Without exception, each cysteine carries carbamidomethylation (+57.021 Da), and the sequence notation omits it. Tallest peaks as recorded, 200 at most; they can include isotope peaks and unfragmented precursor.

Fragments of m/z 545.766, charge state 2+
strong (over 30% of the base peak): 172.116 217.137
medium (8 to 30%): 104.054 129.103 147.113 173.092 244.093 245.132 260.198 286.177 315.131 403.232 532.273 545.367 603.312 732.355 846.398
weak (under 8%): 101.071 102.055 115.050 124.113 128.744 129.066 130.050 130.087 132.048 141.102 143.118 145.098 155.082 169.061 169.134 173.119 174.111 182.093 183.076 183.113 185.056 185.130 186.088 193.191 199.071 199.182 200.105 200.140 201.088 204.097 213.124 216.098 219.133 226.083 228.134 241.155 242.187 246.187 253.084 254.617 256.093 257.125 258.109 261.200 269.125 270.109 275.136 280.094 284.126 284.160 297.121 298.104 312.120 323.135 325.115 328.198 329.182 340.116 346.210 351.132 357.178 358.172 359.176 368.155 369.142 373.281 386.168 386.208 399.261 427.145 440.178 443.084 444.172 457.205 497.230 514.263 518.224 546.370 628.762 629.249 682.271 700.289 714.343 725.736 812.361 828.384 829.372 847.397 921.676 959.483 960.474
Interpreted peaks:
y1: 147.113
y3: 346.210
y4: 403.232
y5: 532.273
y6: 603.312
y7: 732.355
y8: 846.398
y9: 959.483
b2: 245.132
b3: 359.176
y1-H2O: 129.103
y1-NH3: 130.087
y2-H2O: 200.140
y3-H2O: 328.198
y3-NH3: 329.182
y4-NH3: 386.208
y5-H2O: 514.263
y7-H2O: 714.343
y7-NH3++: 358.172
y8-H2O: 828.384
y8-NH3: 829.372
a2: 217.137
internal EA-CO: 173.092
internal EA-H2O: 183.076
internal GQ: 186.088
internal QA: 200.105
internal EA: 201.088
internal NE-CO: 216.098
internal NE-H2O: 226.083
internal IN: 228.134
internal NE: 244.093
internal GQA: 257.125
internal AEG: 258.109
internal NEA-H2O: 297.121
internal NEA: 315.131
internal INE: 357.178
internal AEGQ: 386.168
internal NEAE: 444.172
Imm-Q: 101.071
Imm-E: 102.055
Imm-M: 104.054
y8 M+1: 847.397
Best candidate: MINEAEGQAK [high, 99%]
Formula: C44H75N13O17S | Explained intensity: 69% | Precursor neutral mass: 1089.517 Da | Order taken from the database: Q8-A9

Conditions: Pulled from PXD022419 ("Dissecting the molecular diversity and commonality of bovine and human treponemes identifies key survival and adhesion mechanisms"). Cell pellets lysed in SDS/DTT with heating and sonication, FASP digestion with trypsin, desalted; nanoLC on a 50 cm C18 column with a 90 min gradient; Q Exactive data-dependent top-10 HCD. Experimental condition: material: cell pellet. The proteins underwent trypsin digestion. The instrument in this experiment was Q Exactive.